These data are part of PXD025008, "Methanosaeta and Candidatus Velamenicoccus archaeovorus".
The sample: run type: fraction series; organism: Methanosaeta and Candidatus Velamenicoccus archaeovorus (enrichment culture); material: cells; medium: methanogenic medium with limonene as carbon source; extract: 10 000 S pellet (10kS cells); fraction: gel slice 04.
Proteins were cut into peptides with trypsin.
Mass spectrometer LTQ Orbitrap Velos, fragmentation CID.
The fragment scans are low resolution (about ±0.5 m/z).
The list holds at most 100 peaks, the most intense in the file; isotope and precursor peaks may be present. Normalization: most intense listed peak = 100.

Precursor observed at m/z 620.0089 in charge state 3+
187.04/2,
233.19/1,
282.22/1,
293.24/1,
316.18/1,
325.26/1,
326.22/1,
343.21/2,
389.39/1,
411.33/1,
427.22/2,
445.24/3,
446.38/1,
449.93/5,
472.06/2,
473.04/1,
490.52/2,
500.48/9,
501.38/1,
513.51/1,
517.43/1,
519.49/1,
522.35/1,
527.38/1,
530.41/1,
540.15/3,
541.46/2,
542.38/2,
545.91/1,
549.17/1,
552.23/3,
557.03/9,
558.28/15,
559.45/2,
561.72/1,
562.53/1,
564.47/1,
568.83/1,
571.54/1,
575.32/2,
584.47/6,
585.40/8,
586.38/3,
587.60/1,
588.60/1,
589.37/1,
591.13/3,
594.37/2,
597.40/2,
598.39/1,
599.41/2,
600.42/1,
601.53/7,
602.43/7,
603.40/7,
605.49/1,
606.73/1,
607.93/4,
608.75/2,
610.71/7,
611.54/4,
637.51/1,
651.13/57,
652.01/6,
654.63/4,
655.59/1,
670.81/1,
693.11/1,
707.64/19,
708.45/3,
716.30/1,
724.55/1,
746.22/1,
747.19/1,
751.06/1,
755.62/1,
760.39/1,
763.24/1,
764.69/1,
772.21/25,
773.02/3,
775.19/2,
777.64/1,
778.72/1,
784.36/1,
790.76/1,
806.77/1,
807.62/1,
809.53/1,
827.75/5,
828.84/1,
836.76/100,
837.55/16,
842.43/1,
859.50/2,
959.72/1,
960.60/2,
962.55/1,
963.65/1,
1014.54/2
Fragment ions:
585.40: y5
449.93: y8²⁺ +GQK
557.03: y10²⁺ +IT
651.13: y12²⁺ +GM
707.64: y13²⁺ +L
772.21: y14²⁺ +E
836.76: y15²⁺ +E
591.13: y16³⁺ +V
445.24: b4
558.28: b5 +L
597.40: b6-H2O
500.48: y9²⁺ or b10-H2O²⁺
446.38: b4 iso1
559.45: b5 iso1
586.38: y5 iso1
Sequence: SVEELGMITGQKPVITR [0.99]
Modifications: none | Error: +1.0 ppm | Bond coverage: 8 of 16 | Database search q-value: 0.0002 | Neutral mass: 1857.005 Da | Order not fixed by the main ion series: G6-M7, I8-T9, G10-K12, P13-R17